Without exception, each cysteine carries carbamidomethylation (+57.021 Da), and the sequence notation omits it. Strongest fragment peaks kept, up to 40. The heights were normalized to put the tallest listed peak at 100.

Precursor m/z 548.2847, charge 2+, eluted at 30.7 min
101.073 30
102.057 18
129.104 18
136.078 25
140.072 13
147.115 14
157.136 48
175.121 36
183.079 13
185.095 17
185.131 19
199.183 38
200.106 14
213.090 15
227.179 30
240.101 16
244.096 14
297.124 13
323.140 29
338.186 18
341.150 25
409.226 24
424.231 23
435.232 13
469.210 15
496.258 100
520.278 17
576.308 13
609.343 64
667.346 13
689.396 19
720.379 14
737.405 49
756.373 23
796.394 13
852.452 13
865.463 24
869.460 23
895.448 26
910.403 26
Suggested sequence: ETQQLSAYR [high]
PTMs: none | Precursor mass error: +17.5 ppm | Intensity explained: 50% | Source protein: Cadherin domain-containing protein (CNY62_07645, A0A1D2LFK6) | Order taken from the database: E1-T2
Fragment matches:
496.258: y4
609.343: y5
737.405: y6
175.121: y1
101.073: Imm-Q
341.150: b3-18
136.078: Imm-Y
409.226: y3
865.463: y7
424.231: y7-18(2+)
338.186: y2
102.057: a1
469.210: b4-18
213.090: b2-18
720.379: y6-17
435.232: int(LSAY)

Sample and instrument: Conditions of this sample: material: bacterial cells; medium: meat simulation medium; time: exponential growth phase. Peptides were produced with trypsin as the protease. Instrument: Q Exactive HF-X, HCD.